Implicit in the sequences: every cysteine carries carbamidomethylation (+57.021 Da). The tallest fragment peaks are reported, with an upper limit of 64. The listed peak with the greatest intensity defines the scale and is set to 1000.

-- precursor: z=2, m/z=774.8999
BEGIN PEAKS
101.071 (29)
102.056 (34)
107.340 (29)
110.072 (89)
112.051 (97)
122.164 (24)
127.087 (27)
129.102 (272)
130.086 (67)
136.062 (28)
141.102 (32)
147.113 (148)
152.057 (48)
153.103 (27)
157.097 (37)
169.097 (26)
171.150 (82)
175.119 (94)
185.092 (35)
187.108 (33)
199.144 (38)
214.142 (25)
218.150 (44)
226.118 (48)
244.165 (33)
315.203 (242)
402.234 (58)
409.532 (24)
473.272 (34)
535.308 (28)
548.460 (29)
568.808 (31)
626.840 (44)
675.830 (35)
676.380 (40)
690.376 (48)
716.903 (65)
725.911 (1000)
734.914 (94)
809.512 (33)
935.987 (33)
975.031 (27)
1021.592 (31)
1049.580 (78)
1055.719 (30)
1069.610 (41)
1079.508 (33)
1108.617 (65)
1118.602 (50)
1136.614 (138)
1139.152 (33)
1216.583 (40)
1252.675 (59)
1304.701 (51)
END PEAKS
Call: VVGGS(+79.97)LRGAQAASPAK
Est. probability: 99%
Elemental formula: C62H110N21O23P
Calculated mass: 1547.7821 Da
Matched intensity: 69%
Backbone bonds with an ion: 7 of 15
Species: Homo sapiens
Precursor neutral mass: 1547.785 Da
Order not fixed by the main ion series: G3-S5, L6-A11
Explained peaks:
m/z 101.071: imm. Q
m/z 129.102: y1-H2O
m/z 130.086: y1-NH3
m/z 141.102: internal PA-CO
m/z 147.113: y1
m/z 157.097: internal VG
m/z 169.097: internal PA
m/z 171.150: a2
m/z 185.092: internal SP
m/z 199.144: b2
m/z 218.150: y2
m/z 315.203: y3
m/z 402.234: y4
m/z 473.272: y5
m/z 535.308: y11^2+
m/z 568.808: b13-H3PO4^2+
m/z 626.840: y14-H3PO4^2+
m/z 675.830: y14^2+
m/z 676.380: y15-H3PO4^2+
m/z 725.911: prec-H3PO4^2+
m/z 1049.580: b12-H3PO4
m/z 1069.610: y11
m/z 1136.614: b13-H3PO4
m/z 1216.583: b13-H2O
m/z 1252.675: y14-H3PO4
m/z 1304.701: b15-H3PO4

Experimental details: Source species: Homo sapiens. Sample details: material: cultured cells (cell line). The mass spectrometer used for acquisition was Q Exactive HF.